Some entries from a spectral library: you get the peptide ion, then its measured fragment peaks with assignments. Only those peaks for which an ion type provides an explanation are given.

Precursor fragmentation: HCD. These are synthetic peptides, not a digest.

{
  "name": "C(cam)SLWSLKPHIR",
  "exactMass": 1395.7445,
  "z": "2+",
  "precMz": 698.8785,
  "peak_list": [[110.071, 288, "imm. H"], [133.042, 263, "a1"], [159.091, 374, "imm. W"], [175.119, 832, "y1"], [220.074, 341, "a2"], [230.058, 252, "b2-H2O"], [248.069, 546, "b2"], [288.199, 240, "y2"], [343.144, 653, "b3-H2O"], [361.152, 352, "b3"], [505.289, 261, "y4-NH3"], [522.314, 999, "y4"], [650.410, 233, "y5"], [763.499, 340, "y6"], [850.531, 992, "y7"], [1036.603, 541, "y8"]]
}
ID confidence: firm

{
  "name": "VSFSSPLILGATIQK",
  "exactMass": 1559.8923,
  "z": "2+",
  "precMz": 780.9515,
  "peak_list": [[120.081, 210, "imm. F"], [129.102, 17, "y1-H2O"], [147.112, 30, "y1"], [159.112, 35, "a2"], [187.107, 68, "b2"], [207.112, 40, "SF-CO internal"], [211.144, 25, "PL internal"], [235.107, 51, "SF internal"], [258.146, 21, "y2-NH3"], [275.170, 47, "y2"], [304.130, 73, "SFS-H2O internal"], [316.164, 158, "b3-H2O"], [322.139, 23, "SFS internal"], [324.228, 23, "PLI internal"], [334.175, 44, "b3"], [393.213, 19, "a4"], [403.196, 45, "b4-H2O"], [421.207, 55, "b4"], [489.303, 79, "y4"], [490.229, 110, "b5-H2O"], [508.239, 38, "b5"], [527.337, 180, "y10 2+"], [560.340, 29, "y5"], [561.846, 40, "y11-H2O 2+"], [570.855, 50, "y11 2+"], [617.360, 326, "y6"], [687.901, 55, "y13 2+"], [718.372, 18, "b7"], [730.443, 294, "y7"], [813.451, 29, "b8-H2O"], [831.461, 31, "b8"], [843.529, 120, "y8"], [956.613, 57, "y9"], [1053.664, 999, "y10"], [1140.696, 242, "y11"], [1227.723, 243, "y12"], [1374.798, 67, "y13"], [1461.832, 29, "y14"]]
}
ID confidence: firm